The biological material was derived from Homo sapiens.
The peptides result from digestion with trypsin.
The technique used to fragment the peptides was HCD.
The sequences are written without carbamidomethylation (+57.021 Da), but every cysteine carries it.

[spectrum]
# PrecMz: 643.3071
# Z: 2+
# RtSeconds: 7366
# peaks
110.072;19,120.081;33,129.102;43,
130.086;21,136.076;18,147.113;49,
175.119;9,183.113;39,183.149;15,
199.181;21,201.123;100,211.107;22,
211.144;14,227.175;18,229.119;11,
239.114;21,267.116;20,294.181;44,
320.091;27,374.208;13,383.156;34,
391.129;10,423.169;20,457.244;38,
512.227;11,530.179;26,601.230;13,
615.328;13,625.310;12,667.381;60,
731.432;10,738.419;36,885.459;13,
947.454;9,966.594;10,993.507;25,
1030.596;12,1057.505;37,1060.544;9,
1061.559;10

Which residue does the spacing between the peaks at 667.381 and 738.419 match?
The spacing of 71.038 matches alanine (A), whose residue mass is 71.037.

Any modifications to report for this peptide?
Affirmative: oxidation on M5.

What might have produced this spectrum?
  EVGDM[Oxidation]APIYFK - 90%

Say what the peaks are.
120.081 immonium F; 129.102 y1-18; 130.086 y1-17; 136.076 immonium Y; 147.113 y1; 183.149 internal PI-28; 201.123 a2; 211.107 b2-18; 211.144 internal PI; 229.119 b2; 294.181 y2; 320.091 internal GDM[Oxidation]; 374.208 internal PIY; 383.156 b4-18; 391.129 internal GDM[Oxidation]A; 457.244 y3; 601.230 b6-18; 667.381 y5; 738.419 y6; 885.459 y7; 993.507 y9-64; 1057.505 y9

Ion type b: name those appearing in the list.
b2.